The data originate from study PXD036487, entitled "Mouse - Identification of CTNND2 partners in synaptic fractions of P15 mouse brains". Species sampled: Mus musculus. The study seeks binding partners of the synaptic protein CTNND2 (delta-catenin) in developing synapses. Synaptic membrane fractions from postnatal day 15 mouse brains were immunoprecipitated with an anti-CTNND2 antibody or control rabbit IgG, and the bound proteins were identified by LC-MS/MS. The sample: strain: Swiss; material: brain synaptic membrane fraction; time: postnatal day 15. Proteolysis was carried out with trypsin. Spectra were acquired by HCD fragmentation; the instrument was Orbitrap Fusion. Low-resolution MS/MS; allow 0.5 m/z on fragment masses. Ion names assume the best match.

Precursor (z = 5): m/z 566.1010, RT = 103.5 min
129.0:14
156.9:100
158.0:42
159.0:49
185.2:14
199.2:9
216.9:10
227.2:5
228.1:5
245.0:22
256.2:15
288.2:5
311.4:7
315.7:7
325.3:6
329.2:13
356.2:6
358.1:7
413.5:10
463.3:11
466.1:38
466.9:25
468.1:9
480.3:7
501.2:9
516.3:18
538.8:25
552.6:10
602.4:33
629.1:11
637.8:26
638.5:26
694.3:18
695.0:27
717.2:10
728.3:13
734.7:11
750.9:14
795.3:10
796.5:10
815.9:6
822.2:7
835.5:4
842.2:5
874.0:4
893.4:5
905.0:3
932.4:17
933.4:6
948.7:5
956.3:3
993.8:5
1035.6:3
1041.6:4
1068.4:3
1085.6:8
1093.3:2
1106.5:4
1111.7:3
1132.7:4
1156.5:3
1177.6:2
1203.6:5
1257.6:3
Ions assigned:
| m/z | ion |
|---|---|
| 156.9 | y1-18 |
| 228.1 | b2 |
| 329.2 | y3 |
| 463.3 | y13^3+ |
| 466.1 | y4 |
| 501.2 | y14^3+ |
| 516.3 | y9^2+ |
| 602.4 | y11^2+ |
| 637.8 | y12^2+ |
| 694.3 | y13^2+ |
| 728.3 | b7 |
| 750.9 | y14^2+ |
| 795.3 | y7 |
| 822.2 | y16^2+ |
| 932.4 | y8 |
| 933.4 | y8 13C |
| 956.3 | b9 |
| 1085.6 | b10 |
| 1132.7 | y10 |
| 1156.5 | a11 |
| 1203.6 | y11 |
| 1257.6 | y12-17 |
Ranking:
  VKGSLDQLDEVAALIAATVHDVDHPGR, 99%
Elemental formula: C122H200N36O41 | Theoretical neutral mass: 2825.4672 Da | Explained intensity: 44% | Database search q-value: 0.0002 | Source protein: High affinity cAMP-specific and IBMX-insensitive 3',5'-cyclic phosphodiesterase 8B (Pde8b, E9Q4S1)